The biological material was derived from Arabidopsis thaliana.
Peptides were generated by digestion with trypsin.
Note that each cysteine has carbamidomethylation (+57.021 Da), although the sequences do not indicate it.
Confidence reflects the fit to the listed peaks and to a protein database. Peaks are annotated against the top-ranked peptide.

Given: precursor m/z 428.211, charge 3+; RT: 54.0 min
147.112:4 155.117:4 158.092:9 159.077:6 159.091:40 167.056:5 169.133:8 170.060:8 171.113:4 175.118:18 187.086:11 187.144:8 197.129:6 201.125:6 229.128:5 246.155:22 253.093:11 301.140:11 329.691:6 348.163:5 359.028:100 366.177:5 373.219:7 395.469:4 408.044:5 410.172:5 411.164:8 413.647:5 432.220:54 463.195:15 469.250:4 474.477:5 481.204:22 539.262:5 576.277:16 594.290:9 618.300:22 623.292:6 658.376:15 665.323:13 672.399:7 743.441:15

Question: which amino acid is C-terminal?
Arginine, i.e. R.

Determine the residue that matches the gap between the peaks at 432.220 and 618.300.
It works out to 186.080, which fits tryptophan (W) (residue mass 186.079).

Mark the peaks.
175.118,y1
246.155,y2
432.220,y4
618.300,y5
366.177,b3
481.204,b4
594.290,b5
665.323,b6
158.092,y1-NH3
229.128,y2-NH3
301.140,y5-NH3++
348.163,b3-H2O
463.195,b4-H2O
576.277,b5-H2O
201.125,a2
253.093,internal HD
159.091,imm(W)

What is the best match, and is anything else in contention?
EVHDIAWGEAR
How sure: firm